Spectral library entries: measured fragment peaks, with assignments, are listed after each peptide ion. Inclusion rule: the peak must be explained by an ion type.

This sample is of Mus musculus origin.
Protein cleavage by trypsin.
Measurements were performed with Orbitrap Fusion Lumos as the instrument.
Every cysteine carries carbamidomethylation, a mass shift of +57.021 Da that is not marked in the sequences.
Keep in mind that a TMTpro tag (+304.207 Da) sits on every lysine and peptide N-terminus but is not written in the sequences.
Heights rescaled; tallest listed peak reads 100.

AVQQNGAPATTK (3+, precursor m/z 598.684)
226.118|8% <internal GAP>
243.107|5% <internal NGA>
305.214|61% <cleaved tag>
348.256|14% <a1>
376.251|57% <b1>
402.252|17% <y5-H2O++>
451.319|100% <y1>
475.319|78% <b2>
534.355|14% <y2-H2O>
552.367|27% <y2>
603.378|51% <b3>
653.415|28% <y3>
714.416|5% <b4-NH3>
724.451|17% <y4>
731.437|17% <b4>
803.494|5% <y5-H2O>
821.504|32% <y5>
845.481|5% <b5>
902.500|16% <b6>
973.541|12% <b7>
Assignment confidence: very strong, 99%

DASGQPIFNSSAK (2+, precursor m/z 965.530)
120.081|16% <immonium F>
305.214|62% <cleaved tag>
420.241|85% <b1>
451.319|59% <y1>
491.277|17% <b2>
522.356|29% <y2>
578.308|27% <b3>
609.389|23% <y3>
635.332|36% <b4>
735.396|45% <a5>
763.389|100% <b5>
973.526|47% <b7>
1167.663|41% <y8>
Assignment confidence: very strong, 99%

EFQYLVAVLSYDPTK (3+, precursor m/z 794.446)
120.081|9% <immonium F>
136.076|31% <immonium Y>
143.118|3% <internal VA-CO>
171.113|3% <internal VA>
173.128|3% <internal LS-CO>
185.092|2% <internal DP-CO>
199.107|2% <internal PT>
201.123|3% <internal LS>
213.087|2% <internal DP>
277.155|3% <internal YL>
284.197|2% <internal LVA>
305.214|13% <cleaved tag>
406.261|1% <a1>
434.257|5% <b1>
451.320|35% <y1>
552.367|10% <y2>
553.333|1% <a2>
581.324|6% <b2>
631.409|4% <y3-H2O>
649.420|56% <y3>
681.388|1% <a3>
709.383|61% <b3>
764.446|10% <y4>
844.451|4% <a4>
872.446|100% <b4>
927.507|4% <y5>
957.534|2% <a5>
985.530|67% <b5>
1014.540|7% <y6>
1084.598|24% <b6>
1127.624|2% <y7>
1155.635|12% <b7>
Assignment confidence: very strong, 99%